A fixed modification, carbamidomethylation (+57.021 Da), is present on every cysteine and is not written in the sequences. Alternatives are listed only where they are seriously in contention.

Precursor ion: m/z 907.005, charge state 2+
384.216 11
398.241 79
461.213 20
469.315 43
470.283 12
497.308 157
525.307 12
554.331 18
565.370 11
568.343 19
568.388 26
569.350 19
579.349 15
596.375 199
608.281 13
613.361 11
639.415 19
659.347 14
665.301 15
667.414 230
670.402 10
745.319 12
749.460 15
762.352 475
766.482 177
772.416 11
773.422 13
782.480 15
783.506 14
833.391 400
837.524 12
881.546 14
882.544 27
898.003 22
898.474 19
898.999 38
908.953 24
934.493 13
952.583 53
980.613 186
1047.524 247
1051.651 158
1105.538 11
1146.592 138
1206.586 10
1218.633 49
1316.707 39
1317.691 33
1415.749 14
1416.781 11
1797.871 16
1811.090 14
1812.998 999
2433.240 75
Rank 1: VGLQVVAVK(hib)APGFGDNR
Certainty: fairly high
PTMs: hydroxyisobutyrylation on K9; Calculated mass: 1811.9894 Da; Explained intensity: 85%; Cleavages seen: 11 of 16; From protein: 60 kDa heat shock protein, mitochondrial (Hspd1, P63038); Protein positions: 293-309; Neutral mass: 1811.995 Da; Order not fixed by the main ion series: V1-L3, G14-R17
Peaks accounted for:
- y4, 461.21
- y5, 608.28
- y6, 665.30
- y7, 762.35
- y8, 833.39
- y9, 1047.52
- y10, 1146.59
- y12, 1316.71
- y14^2, 772.42
- b4, 398.24
- b5, 497.31
- b6, 596.38
- b7, 667.41
- b8, 766.48
- b9, 980.61
- b10, 1051.65
- y7-17, 745.32
- b6-17, 579.35
- b8-17, 749.46
- a5, 469.32
- a7, 639.42
- precursor-18^2, 898.00
- precursor, 1813.00

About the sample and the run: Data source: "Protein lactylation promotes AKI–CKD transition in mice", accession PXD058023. Sample species: Mus musculus. Experimental condition: material: kidney. Proteolysis was carried out with trypsin. Mass spectrometer: timsTOF Pro. Fragments with a clear isotope pattern were recalculated as singly charged ions.